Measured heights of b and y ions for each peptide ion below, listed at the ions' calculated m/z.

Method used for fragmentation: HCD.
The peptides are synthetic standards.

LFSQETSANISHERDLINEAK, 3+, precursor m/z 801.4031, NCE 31
147.113,679 <y1>;218.150,1072 <y2>;261.160,2729 <b2>;348.192,342 <b3>;461.235,951 <y4>
479.769,175 <y8^2>;574.320,180 <y5>;605.293,195 <b5>;612.820,243 <y10^2>;656.336,746 <y11^2>
687.404,558 <y6>;712.878,536 <y12^2>;769.900,1262 <y13^2>;805.418,1638 <y14^2>;848.934,3735 <y15^2>
899.458,7148 <y16^2>;963.979,7197 <y17^2>;1028.009,1749 <y18^2>;1028.508,1586 <b18^2>;1071.525,10000 <y19^2>
1145.059,1105 <y20^2>;1311.665,1078 <y11>

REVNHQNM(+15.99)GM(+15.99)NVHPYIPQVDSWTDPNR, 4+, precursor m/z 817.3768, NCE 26
175.119,929 <y1>;382.694,1445 <b6^2>;386.215,10000 <y3>;439.715,989 <b7^2>;499.262,732 <b4>
501.242,1399 <y4>;513.233,657 <b8^2>;527.233,2012 <b13^3>;559.584,468 <b14^3>;602.289,5103 <y5>
613.939,4988 <b15^3>;636.321,970 <b5>;651.633,6890 <b16^3>;657.807,4644 <y11^2>;672.283,347 <b11^2>
714.349,505 <y12^2>;721.817,2065 <b12^2>;726.670,2693 <b18^3>;759.693,1227 <b19^3>;788.369,1947 <y6>
790.346,4729 <b13^2>;798.036,1813 <b20^3>;827.046,501 <b21^3>;844.407,930 <y14^2>;875.401,3552 <y7>
920.404,2463 <b15^2>;961.098,624 <b24^3>;976.946,5918 <b16^2>;990.428,4976 <y8>;1089.496,5107 <y9>
1089.502,5107 <b18^2>;1121.521,628 <y19^2>;1196.550,740 <b20^2>;1217.555,604 <y10>;1314.607,7759 <y11>
1427.691,629 <y12>

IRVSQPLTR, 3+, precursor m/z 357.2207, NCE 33
135.600,36 <b2^2>;175.119,3892 <y1>;185.134,38 <b3^2>;195.129,26 <y3^2>;228.650,319 <b4^2>
243.655,2137 <y4^2>;270.192,3420 <b2>;276.167,5225 <y2>;292.679,69 <b5^2>;369.261,1274 <b3>
389.251,5967 <y3>;448.272,47 <b8^2>;456.293,2974 <b4>;478.785,150 <y8^2>;486.303,10000 <y4>
584.352,2715 <b5>;614.362,41 <y5>

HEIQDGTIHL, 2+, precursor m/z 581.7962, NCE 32
132.102,82 <y1>;267.109,7275 <b2>;269.161,10000 <y2>;380.193,1965 <b3>;382.245,699 <y3>
391.177,194 <b7^2>;483.293,174 <y4>;508.251,839 <b4>;516.249,2252 <b9^2>;540.314,1270 <y5>
623.278,1487 <b5>;655.341,882 <y6>;680.300,407 <b6>;781.348,3213 <b7>;783.400,1028 <y7>
894.432,4082 <b8>;896.484,3599 <y8>;1025.526,1895 <y9>

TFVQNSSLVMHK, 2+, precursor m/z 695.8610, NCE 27
147.113,2394 <y1>;249.123,10000 <b2>;284.172,1991 <y2>;348.192,2263 <b3>;415.212,2438 <y3>
458.239,276 <y8^2>;476.250,856 <b4>;514.281,1226 <y4>;522.269,1327 <y9^2>;571.803,7852 <y10^2>
590.293,1091 <b5>;622.808,258 <b11^2>;627.365,291 <y5>;645.337,1338 <y11^2>;677.325,265 <b6>
714.397,1530 <y6>;764.357,211 <b7>;801.429,2849 <y7>;877.441,183 <b8>;915.472,6470 <y8>
976.510,323 <b9>;1043.530,5039 <y9>;1107.550,414 <b10>;1142.599,4304 <y10>

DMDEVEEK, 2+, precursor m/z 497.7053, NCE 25
147.113,221 <y1>;247.075,1781 <b2>;276.155,624 <y2>;362.102,578 <b3>;374.672,88 <y6^2>
405.198,603 <y3>;440.192,407 <y7^2>;491.144,342 <b4>;504.266,1105 <y4>;590.213,111 <b5>
633.309,1528 <y5>;719.255,86 <b6>;748.336,10000 <y6>;879.376,115 <y7>

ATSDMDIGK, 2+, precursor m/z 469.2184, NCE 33
147.113,2751 <y1>;173.092,4058 <b2>;204.134,6733 <y2>;317.218,5894 <y3>;375.151,211 <b4>
383.176,210 <y7^2>;432.245,2754 <y4>;433.700,187 <y8^2>;563.286,4333 <y5>;678.313,4321 <y6>
765.345,10000 <y7>;866.392,1246 <y8>

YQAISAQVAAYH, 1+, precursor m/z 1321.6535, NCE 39
156.077,7275 <y1>;292.129,10000 <b2>;319.140,2605 <y2>;363.166,8574 <b3>;390.177,931 <y3>
461.214,1096 <y4>;476.250,592 <b4>;560.283,304 <y5>;563.282,244 <b5>;634.320,420 <b6>
762.378,237 <b7>

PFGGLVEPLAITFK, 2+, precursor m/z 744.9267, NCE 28
147.113,1344 <y1>;245.128,7109 <b2>;294.181,1820 <y2>;302.150,3447 <b3>;359.171,3979 <b4>
395.229,3643 <y3>;472.255,9131 <b5>;508.313,1337 <y4>;509.303,241 <y9^2>;571.324,5586 <b6>
579.350,941 <y5>;696.400,955 <y13^2>;700.366,4363 <b7>;789.487,8452 <y7>;910.503,657 <b9>
918.529,8242 <y8>;981.540,1354 <b10>;1017.598,9551 <y9>;1094.625,1016 <b11>;1130.682,1481 <y10>
1187.703,1708 <y11>;1195.672,374 <b12>;1244.725,10000 <y12>;1391.793,2279 <y13>

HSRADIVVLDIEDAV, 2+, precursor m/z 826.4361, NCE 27
189.123,791 <y2>;439.746,1854 <b8^2>;496.288,1021 <b9^2>;553.801,9116 <b10^2>;610.343,4224 <b11^2>
674.865,2261 <b12^2>;680.347,973 <b6>;732.378,10000 <b13^2>;767.897,6514 <b14^2>;779.416,2329 <b7>
878.484,2150 <b8>;991.568,1591 <b9>;1106.595,2469 <b10>;1219.679,1107 <b11>